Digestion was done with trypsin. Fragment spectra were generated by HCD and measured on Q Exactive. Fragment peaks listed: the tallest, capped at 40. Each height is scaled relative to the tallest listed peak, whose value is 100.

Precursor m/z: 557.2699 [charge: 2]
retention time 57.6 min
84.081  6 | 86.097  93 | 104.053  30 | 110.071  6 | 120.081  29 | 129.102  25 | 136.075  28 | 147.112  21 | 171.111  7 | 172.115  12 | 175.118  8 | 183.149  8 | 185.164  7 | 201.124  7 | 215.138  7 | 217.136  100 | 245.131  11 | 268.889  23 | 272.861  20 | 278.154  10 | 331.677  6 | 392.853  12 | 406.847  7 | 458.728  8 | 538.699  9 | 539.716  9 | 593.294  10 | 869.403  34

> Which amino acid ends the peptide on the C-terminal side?
Lysine, K.

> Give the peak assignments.
147.112 = y1, 278.154 = y2, 593.294 = y5, 869.403 = y7, 245.131 = b2, 129.102 = y1-H2O, 217.136 = a2, 201.124 = internal LS, 84.081 = imm. K-NH3, 86.097 = imm. L/I, 104.053 = imm. M, 120.081 = imm. F

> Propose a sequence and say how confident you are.
MIFELSDMK
Conf.: near certain
Also possible: none found

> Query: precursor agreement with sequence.
Theoretical m/z 557.2696; mass error +0.6 ppm.

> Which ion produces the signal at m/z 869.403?
The m/z 869.403 peak is y7, meaning the last 7 residues (FELSDMK), charge 1+.

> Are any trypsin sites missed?
No.

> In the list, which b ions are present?
b2.